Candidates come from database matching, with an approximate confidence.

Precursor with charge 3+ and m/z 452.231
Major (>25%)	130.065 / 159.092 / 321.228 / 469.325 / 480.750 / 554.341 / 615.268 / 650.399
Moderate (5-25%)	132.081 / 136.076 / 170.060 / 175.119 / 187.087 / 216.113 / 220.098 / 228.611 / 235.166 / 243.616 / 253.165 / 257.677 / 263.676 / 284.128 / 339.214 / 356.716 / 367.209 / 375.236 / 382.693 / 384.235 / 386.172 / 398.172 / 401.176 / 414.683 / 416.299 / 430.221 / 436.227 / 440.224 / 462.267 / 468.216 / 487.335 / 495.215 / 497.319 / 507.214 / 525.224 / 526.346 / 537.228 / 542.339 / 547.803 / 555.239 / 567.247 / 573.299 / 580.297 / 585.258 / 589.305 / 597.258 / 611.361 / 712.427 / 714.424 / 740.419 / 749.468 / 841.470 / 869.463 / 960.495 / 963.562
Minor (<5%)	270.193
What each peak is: y1 = 175.12 | y3 = 375.24 | y4 = 462.27 | y5 = 615.27 | y6++ = 401.18 | b2 = 270.19 | b4 = 384.24 | b5 = 497.32 | b6 = 554.34 | b7 = 740.42 | y5-H2O = 597.26 | b2-NH3 = 253.17 | b4-NH3 = 367.21 | a5 = 469.33 | a6 = 526.35 | a7 = 712.43 | imm W = 159.09
Putative peptide: LRGGLGWESSLR and an aluminium ion in place of three protons (+23.958 Da), position not fixed by the fragments
Certainty: high
Protein match: DNA (cytosine-5)-methyltransferase 3A (DNMT3A, Q9Y6K1)
Residues: 170-181
Organism: Homo sapiens
Neutral mass: 1353.671 Da

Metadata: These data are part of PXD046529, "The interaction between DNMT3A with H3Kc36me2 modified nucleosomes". Material from Homo sapiens was analysed. Sample details: material: recombinant DNMT3A1 (1-427) in complex with H3Kc36me2 nucleosomes; treatment: EDC/sulfo-NHS cross-linking; extract: gel bands above DNMT3A1 1-427, tryptic digest. The sample was digested using trypsin. Mass spectrometer: Orbitrap Fusion Lumos.